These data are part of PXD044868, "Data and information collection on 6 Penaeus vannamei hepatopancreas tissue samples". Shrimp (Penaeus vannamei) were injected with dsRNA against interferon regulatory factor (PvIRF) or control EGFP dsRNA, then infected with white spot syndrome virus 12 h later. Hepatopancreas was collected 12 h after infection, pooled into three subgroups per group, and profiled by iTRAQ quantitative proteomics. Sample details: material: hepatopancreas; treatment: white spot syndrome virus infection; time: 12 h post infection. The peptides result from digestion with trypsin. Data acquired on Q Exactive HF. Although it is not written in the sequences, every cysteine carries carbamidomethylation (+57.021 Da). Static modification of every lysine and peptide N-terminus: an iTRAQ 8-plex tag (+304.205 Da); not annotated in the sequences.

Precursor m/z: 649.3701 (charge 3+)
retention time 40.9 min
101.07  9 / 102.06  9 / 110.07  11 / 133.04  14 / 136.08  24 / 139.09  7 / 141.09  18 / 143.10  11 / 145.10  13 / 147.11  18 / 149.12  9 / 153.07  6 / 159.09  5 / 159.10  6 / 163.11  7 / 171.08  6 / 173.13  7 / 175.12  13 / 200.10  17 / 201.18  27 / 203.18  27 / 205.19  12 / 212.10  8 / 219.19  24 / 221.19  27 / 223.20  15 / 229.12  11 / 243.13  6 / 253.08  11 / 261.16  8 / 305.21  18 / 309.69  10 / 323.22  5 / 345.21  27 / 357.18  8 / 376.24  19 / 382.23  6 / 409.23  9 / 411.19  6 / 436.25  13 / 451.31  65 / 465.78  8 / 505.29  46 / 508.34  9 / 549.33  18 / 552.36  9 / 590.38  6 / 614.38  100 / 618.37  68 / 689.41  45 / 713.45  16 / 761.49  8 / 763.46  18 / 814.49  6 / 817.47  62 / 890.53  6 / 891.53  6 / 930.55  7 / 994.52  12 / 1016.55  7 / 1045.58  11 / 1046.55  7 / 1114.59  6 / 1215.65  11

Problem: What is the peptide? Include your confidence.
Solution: AEIAQLDSTVYK
Est. probability: 99%
Other candidates: none found

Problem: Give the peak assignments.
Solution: 451.31 y(1) +K; 614.38 y(2) +Y; 713.45 y(3) +V; 814.49 y(4) +T; 1016.55 y(6) +DS; 376.24 b(1) +A; 505.29 b(2) +E; 618.37 b(3) +I; 689.41 b(4) +A; 817.47 b(5) +Q; 930.55 b(6) +L; 1045.58 b(7) +D; 1114.59 b(8)-H2O; 1215.65 b(9)-H2O; 590.38 a(3); 200.10 internal AQ; 229.12 internal LD; 243.13 internal EI; 101.07 Q immonium; 102.06 E immonium; 136.08 Y immonium; 305.21 cleaved tag

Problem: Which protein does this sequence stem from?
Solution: alpha-mannosidase (C7M84_003703, A0A3R7QFZ9), residues 41 to 52.

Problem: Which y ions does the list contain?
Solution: y1, y2, y3, y4 and y6.